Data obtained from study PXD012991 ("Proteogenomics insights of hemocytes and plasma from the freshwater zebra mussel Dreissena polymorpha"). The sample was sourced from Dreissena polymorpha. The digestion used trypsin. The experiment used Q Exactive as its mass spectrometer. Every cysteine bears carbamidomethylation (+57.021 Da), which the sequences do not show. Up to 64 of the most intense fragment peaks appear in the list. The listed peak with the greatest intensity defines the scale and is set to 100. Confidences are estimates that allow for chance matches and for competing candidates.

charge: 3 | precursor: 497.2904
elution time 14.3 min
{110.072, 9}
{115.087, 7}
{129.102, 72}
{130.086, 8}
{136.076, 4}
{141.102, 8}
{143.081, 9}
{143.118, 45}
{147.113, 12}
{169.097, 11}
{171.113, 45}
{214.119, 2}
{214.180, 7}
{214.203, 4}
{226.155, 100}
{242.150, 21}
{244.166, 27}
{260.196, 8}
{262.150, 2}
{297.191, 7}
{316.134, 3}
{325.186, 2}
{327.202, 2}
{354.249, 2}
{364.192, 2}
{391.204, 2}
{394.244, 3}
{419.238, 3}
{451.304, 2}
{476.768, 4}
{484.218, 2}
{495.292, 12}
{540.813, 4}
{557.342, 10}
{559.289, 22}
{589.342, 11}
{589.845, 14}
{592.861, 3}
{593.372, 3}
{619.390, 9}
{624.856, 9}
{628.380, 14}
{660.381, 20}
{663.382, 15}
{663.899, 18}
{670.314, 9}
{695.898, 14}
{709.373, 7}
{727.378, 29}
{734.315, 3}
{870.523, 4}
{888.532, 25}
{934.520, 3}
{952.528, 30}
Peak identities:
147.113 → y1 +K
244.166 → y2 +P
391.204 → y3 +M(ox)
559.289 → y5 +PA
727.378 → y7 +PA
364.192 → y7++
952.528 → y9 +PK
476.768 → y9++
540.813 → y10++ +K
589.342 → y11++ +P
624.856 → y12++ +A
660.381 → y13++ +A
695.898 → y14++ +A
171.113 → b2 +VA
242.150 → b3 +A
129.102 → y1-H2O
130.086 → y1-NH3
226.155 → y2-H2O
327.202 → y3-CH4SO
495.292 → y5-CH4SO
663.382 → y7-CH4SO
888.532 → y9-CH4SO
557.342 → y11-CH4SO++
592.861 → y12-CH4SO++
628.380 → y13-CH4SO++
663.899 → y14-CH4SO++
143.118 → a2
115.087 → AA-CO internal
141.102 → AP-CO internal
143.081 → AA internal
169.097 → AP internal
214.119 → AAA internal
297.191 → APK internal
316.134 → PAM(ox) internal
354.249 → KPK internal
394.244 → APKP internal
451.304 → PKPK internal
619.390 → PKPKPA internal
589.845 → y11++ isotope
Likeliest peptide: VAAAPKPKPAPAM(ox)PK, probability 0.99
Formula: C68H116N18O17S
Mass error: +0.5 ppm
Bond coverage: 11 of 14
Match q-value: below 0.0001
Taxon: Dreissena polymorpha
Observed mass: 1488.849 Da
Stretches of unproven order: P7-K8, P9-A10, P11-A12